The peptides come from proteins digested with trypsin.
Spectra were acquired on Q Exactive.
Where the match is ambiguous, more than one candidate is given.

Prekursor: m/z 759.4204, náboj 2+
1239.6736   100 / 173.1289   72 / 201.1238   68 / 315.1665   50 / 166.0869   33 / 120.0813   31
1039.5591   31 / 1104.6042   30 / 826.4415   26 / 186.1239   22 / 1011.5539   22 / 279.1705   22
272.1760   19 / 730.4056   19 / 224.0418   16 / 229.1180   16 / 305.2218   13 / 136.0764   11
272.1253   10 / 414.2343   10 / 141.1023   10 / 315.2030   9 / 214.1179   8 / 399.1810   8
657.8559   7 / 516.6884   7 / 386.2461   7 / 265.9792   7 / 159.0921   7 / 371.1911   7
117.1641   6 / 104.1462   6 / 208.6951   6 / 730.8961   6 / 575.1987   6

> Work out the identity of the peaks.
120.0813,immonium F
166.0869,y1
173.1289,a2
186.1239,int. NV-CO
201.1238,b2
214.1179,int. NV
229.1180,int. LD
279.1705,y2
315.1665,b3
371.1911,int. QEL
414.2343,b4
1011.5539,b9
1104.6042,y9
1239.6736,b11

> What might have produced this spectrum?
SLNVALRQELDLF [0.99]